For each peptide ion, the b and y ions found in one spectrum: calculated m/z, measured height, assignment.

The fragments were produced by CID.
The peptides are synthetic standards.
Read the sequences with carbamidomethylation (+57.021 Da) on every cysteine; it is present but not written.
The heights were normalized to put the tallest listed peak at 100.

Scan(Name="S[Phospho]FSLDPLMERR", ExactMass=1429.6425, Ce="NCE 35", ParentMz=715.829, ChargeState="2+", peaks=[(331.220, 5, "y2"), (401.224, 100, "y6++"), (402.106, 3, "b3"), (458.737, 4, "y7++"), (460.263, 2, "y3"), (515.190, 2, "b4"), (558.795, 15, "y9++"), (591.303, 2, "y4"), (630.217, 4, "b5"), (632.329, 23, "y10++"), (704.387, 1, "y5"), (801.440, 16, "y6")])

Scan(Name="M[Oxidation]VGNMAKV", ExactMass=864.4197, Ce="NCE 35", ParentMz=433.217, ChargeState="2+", peaks=[(246.181, 17, "y2"), (247.111, 29, "b2"), (304.133, 4, "b3"), (317.218, 15, "y3"), (374.678, 37, "b7++"), (418.175, 9, "b4"), (448.259, 6, "y4"), (549.216, 10, "b5"), (562.302, 6, "y5"), (619.323, 100, "y6"), (620.253, 62, "b6"), (718.392, 6, "y7"), (748.348, 15, "b7")])

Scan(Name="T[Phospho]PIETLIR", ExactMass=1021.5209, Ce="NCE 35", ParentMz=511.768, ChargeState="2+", peaks=[(175.119, 4, "y1"), (251.671, 3, "y4++"), (279.074, 7, "b2"), (288.203, 7, "y2"), (316.192, 1, "y5++"), (372.734, 5, "y6++"), (392.158, 8, "b3"), (401.287, 5, "y3"), (421.261, 9, "y7++"), (502.335, 100, "y4"), (622.248, 2, "b5"), (631.377, 21, "y5"), (735.332, 1, "b6"), (744.461, 20, "y6"), (841.514, 18, "y7"), (848.417, 3, "b7")])

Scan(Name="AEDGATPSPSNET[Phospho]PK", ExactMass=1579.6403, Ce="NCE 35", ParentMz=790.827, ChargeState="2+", peaks=[(244.166, 7, "y2"), (316.114, 6, "b3"), (373.135, 7, "b4"), (425.180, 2, "y3"), (426.679, 4, "y7++"), (444.173, 9, "b5"), (470.195, 2, "y8++"), (518.721, 5, "y9++"), (545.220, 35, "b6"), (554.222, 3, "y4"), (569.245, 6, "y10++"), (604.763, 2, "y11++"), (633.274, 3, "y12++"), (642.273, 4, "b7"), (690.788, 27, "y13++"), (729.305, 20, "b8"), (755.297, 20, "y6"), (826.358, 5, "b9"), (852.350, 24, "y7"), (913.390, 2, "b10"), (939.382, 9, "y8"), (1027.433, 2, "b11"), (1036.435, 100, "y9"), (1137.482, 24, "y10"), (1208.520, 4, "y11"), (1337.489, 3, "b13"), (1380.568, 2, "y13")])